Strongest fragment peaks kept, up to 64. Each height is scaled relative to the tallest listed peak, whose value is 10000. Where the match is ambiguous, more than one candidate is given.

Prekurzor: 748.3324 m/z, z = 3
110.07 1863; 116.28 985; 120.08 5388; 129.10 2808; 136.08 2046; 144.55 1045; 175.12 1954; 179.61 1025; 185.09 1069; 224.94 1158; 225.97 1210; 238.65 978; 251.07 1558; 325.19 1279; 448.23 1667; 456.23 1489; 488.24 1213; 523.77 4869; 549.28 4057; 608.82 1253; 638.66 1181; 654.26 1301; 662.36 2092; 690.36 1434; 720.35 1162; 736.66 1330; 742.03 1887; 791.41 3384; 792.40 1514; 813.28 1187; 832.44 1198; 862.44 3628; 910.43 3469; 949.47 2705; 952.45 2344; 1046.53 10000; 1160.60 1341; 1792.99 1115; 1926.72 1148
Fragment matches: 175.12 [y(1)+ +R], 448.23 [y(3)+ +WS], 549.28 [y(4)+ +T], 662.36 [y(5)+ +L], 791.41 [y(6)+ +E], 862.44 [y(7)+ +A], 949.47 [y(8)+ +S], 1046.53 [y(9)+ +P], 523.77 [y(9)++], 813.28 [b(6)+], 185.09 [internal PS], 120.08 [immonium F]
Candidate: ETFQC[Carbamidomethyl]M[Oxidation]AQANPSAELTWSR
Conf.: very strong, 99%
Theoretical neutral mass: 2241.9783 Da | Explained intensity: 51% | Precursor neutral mass: 2241.975 Da | Residues the ladder does not order: E1-M6, A7-N10, W17-S18

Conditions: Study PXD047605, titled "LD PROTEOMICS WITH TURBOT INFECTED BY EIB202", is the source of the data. Source species: Scophthalmus maximus. Sample details: material: liver lipid droplets; time: 48 hours post-injection; treatment: PBS injection (control). The digestion used trypsin. Fragment spectra were generated by HCD and measured on Q Exactive HF.